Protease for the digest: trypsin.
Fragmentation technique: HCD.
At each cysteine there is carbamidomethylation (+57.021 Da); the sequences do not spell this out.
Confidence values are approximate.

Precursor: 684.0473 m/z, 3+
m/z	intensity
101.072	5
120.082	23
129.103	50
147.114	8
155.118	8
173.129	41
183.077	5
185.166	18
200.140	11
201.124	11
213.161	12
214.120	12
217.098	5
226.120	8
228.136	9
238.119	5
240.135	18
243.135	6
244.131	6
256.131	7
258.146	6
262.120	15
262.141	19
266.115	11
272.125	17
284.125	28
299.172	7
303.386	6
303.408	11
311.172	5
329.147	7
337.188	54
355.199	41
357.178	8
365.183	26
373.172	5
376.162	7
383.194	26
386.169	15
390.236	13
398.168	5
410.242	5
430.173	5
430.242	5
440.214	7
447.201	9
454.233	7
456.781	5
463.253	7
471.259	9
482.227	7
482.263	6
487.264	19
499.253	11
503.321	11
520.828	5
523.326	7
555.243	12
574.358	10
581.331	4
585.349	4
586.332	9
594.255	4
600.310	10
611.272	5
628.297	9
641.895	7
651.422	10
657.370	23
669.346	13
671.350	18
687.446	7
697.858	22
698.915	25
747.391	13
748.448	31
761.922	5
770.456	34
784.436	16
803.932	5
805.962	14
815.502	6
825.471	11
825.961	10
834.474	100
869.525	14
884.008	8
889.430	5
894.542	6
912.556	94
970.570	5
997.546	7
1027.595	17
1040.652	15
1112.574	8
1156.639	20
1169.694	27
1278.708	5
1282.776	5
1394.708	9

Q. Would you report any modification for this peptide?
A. Yes, modified as follows: cyclisation to pyroglutamate on the N-terminus.

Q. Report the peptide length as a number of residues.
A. 20 amino acid residues.

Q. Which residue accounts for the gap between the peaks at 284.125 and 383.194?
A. Delta = 99.069; match: valine (V) (residue mass 99.068).

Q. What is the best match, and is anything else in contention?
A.
* (-17.03)-QATVGDVNIEKPGALALKDK (99%)

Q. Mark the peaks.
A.
101.072 → immonium Q
129.103 → y1-H2O
147.114 → y1
173.129 → int TV-CO
183.077 → b2
200.140 → int NI-CO
201.124 → int TV
214.120 → int VN
226.120 → int PGA
228.136 → int NI
240.135 → int EK-H2O
243.135 → int IE
244.131 → y2-H2O
256.131 → a3
258.146 → int EK
262.141 → y2
266.115 → b3-H2O
272.125 → int VGD
284.125 → b3
329.147 → int DVN
355.199 → a4
357.178 → int NIE
365.183 → b4-H2O
373.172 → int TVGD
383.194 → b4
386.169 → int GDVN
390.236 → y3
410.242 → int PGALA
440.214 → b5
456.781 → y9 2+
503.321 → y4
520.828 → y10 2+
523.326 → int PGALAL
555.243 → b6
574.358 → y5
585.349 → y11 2+
641.895 → y12 2+
687.446 → y6
698.915 → y13 2+
748.448 → y14 2+
805.962 → y15 2+
815.502 → y8
825.471 → y16-H2O 2+
825.961 → y16-NH3 2+
834.474 → y16 2+
884.008 → y17 2+
894.542 → y9-H2O
912.556 → y9
1040.652 → y10
1169.694 → y11
1282.776 → y12
Apparently also in the isolation window: FNNALVGPQDNVIAHAASSK/3 at m/z 685.02, with b2 262.120, b3 376.162, b4 447.201, y5 463.253, y6 600.310, y7 671.350, y8 784.436, y10 997.546, y11 1112.574, y14 1394.708